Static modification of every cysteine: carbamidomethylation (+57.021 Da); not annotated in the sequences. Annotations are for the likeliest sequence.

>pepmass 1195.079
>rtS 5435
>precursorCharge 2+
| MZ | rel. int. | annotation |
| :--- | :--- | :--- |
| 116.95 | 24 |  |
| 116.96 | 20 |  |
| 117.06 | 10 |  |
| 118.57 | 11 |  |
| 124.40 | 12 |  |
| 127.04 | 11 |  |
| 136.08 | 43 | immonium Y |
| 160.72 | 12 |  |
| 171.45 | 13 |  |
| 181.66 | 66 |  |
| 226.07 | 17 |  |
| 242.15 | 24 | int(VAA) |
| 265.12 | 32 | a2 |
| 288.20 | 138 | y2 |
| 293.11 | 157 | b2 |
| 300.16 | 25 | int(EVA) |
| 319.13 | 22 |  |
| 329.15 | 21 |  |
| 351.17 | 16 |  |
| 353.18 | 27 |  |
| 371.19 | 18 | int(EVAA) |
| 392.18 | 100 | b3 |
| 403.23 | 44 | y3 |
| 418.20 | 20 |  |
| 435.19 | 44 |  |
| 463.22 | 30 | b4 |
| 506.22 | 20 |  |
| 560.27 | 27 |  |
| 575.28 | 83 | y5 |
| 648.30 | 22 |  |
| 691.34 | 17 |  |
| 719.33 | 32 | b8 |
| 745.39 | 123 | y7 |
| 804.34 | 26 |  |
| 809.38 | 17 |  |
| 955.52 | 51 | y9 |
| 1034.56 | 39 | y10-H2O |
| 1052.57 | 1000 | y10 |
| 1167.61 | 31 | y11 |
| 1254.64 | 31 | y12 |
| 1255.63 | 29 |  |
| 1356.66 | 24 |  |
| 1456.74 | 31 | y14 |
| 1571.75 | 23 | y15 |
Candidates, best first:
1. YEVAAAGGVDTTSDPPIGLGDDLR 99%
Modifications: none; Calculated mass: 2388.1445 Da; Explained intensity: 80%; Cleavages seen: 14 of 23; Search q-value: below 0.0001; Residues whose order the peaks leave open: Y1-E2, A5-G8, P16-I17, G18-L19, G20-D21, L23-R24

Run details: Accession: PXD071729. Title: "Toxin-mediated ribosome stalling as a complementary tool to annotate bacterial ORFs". Organism of origin: Mycobacterium tuberculosis H37Rv. The study uses induction of the ribosome-stalling toxin VapC4 in Mycobacterium tuberculosis to find newly synthesized proteins and help annotate open reading frames. A vapC4 expression plasmid was induced (or not) with anhydrotetracycline in a parental strain and a vapBC4 deletion strain, and nascent proteins were labelled and enriched. Protein digestion was performed with trypsin. Source instrument: Orbitrap Eclipse.